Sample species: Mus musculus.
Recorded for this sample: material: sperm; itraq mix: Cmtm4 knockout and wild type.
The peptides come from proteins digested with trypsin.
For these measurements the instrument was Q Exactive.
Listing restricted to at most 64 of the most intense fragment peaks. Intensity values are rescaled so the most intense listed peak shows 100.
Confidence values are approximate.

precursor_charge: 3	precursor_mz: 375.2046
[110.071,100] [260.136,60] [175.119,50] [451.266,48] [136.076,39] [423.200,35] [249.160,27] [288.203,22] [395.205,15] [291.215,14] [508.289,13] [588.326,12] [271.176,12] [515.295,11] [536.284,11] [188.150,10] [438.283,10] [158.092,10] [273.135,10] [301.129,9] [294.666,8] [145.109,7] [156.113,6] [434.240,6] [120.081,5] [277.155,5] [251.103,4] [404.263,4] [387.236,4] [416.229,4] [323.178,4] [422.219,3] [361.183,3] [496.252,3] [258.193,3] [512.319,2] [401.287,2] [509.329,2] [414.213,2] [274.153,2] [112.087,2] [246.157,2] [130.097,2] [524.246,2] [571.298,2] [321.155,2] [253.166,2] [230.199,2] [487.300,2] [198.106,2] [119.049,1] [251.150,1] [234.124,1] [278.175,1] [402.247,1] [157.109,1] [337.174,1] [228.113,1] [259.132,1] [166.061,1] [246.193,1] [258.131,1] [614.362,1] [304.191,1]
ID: (itraq4)-DYLHYIR (99%)
Formula: C50[13C]3H78N13[15N]O13; Theoretical neutral mass: 1122.5944 Da; Intensity explained: 80%; Backbone bonds with an ion: 6 of 6; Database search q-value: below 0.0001; Neutral mass: 1122.592 Da; Stretches of unproven order: none
Peak assignments: 110.07 = imm H; 112.09 = imm R-NH3; 136.08 = imm Y; 145.11 = whole tag; 157.11 = y1-H2O; 158.09 = y1-NH3; 175.12 = y1; 249.16 = internal YL-CO; 251.15 = internal LH; 260.14 = b1; 271.18 = y2-NH3; 273.14 = internal HY-CO; 277.16 = internal YL; 288.20 = y2; 294.67 = y4++; 301.13 = internal HY; 337.17 = b4++; 395.21 = a2; 414.21 = internal YLH; 423.20 = b2; 434.24 = y3-NH3; 451.27 = y3; 508.29 = a3; 536.28 = b3; 571.30 = y4-NH3; 588.33 = y4